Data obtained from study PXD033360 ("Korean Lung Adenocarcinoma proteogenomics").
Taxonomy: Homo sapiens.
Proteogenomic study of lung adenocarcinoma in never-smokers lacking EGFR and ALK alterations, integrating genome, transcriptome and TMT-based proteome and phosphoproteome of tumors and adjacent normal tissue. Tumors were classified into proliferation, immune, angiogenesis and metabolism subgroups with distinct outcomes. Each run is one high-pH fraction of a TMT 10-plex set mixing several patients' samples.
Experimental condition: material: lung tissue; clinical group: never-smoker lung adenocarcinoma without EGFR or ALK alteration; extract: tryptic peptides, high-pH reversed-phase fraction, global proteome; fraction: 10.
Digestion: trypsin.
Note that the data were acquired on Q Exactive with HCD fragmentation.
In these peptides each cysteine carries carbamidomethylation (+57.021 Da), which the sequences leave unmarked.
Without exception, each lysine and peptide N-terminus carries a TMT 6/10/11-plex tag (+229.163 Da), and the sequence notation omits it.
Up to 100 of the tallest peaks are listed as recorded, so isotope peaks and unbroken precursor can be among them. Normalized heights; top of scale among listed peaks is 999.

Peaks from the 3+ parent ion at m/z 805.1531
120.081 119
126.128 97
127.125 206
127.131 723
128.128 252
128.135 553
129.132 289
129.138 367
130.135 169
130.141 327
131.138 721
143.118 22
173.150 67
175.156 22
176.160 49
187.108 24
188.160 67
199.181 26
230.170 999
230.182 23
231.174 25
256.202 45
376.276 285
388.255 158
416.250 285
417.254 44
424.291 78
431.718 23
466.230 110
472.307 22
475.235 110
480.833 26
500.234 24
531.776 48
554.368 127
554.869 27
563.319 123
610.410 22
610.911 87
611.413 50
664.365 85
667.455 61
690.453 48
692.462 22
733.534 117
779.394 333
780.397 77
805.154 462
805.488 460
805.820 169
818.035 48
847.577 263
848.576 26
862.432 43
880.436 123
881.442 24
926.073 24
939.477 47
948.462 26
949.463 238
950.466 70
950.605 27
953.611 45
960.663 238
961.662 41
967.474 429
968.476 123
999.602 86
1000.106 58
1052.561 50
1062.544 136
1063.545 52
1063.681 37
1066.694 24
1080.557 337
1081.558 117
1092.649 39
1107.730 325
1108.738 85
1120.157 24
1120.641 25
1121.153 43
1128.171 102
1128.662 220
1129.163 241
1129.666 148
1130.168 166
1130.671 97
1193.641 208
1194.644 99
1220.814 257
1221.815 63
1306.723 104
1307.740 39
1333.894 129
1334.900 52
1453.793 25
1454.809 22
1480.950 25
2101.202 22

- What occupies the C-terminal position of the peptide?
  Residue: lysine (K).

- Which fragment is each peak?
  - 376.276: y1
- 733.534: y2
- 847.577: y3
- 424.291: y3^2
- 960.663: y4
- 480.833: y4^2
- 1107.730: y5
- 554.368: y5^2
- 1220.814: y6
- 610.911: y6^2
- 1333.894: y7
- 667.455: y7^2
- 818.035: y10^2
- 926.073: y12^2
- 999.602: y13^2
- 416.250: b1
- 563.319: b2
- 664.365: b3
- 779.394: b4
- 880.436: b5
- 967.474: b6
- 1080.557: b7
- 1193.641: b8
- 1306.723: b9
- 1453.793: b10
- 862.432: b5-H2O
- 949.463: b6-H2O
- 1062.544: b7-H2O
- 388.255: a1
- 939.477: a6
- 1052.561: a7
- 805.154: p^3
- 472.307: internal NK
- 120.081: imm(F)
- 230.170: tag ion
- 126.128: tag reporter
- 127.125: tag reporter
- 127.131: tag reporter
- 128.128: tag reporter
- 128.135: tag reporter
- 129.132: tag reporter
- 129.138: tag reporter
- 130.135: tag reporter
- 130.141: tag reporter
- 131.138: tag reporter
- 231.174: tag ion 13C
- 417.254: b1 13C
- 554.869: y5^2 13C
- 611.413: y6^2 13C
- 780.397: b4 13C
- 805.488: p^3 13C
- 805.820: p^3 13C2
- 848.576: y3 13C
- 881.442: b5 13C
- 950.466: b6-H2O 13C
- 961.662: y4 13C
- 968.476: b6 13C
- 1000.106: y13^2 13C
- 1063.545: b7-H2O 13C
- 1081.558: b7 13C
- 1108.738: y5 13C
- 1194.644: b8 13C
- 1221.815: y6 13C
- 1334.900: y7 13C

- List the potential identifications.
  WFTDTSIILFLNKK
Probability correct: 99%

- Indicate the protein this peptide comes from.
  Guanine nucleotide-binding protein G(i) subunit alpha-1 (GNAI1, P63096), residues 258 to 271; number of other genes with the same peptide: 2.

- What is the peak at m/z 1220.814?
  m/z 1220.814 represents y6, namely the last 6 residues (LFLNKK), charge 1+.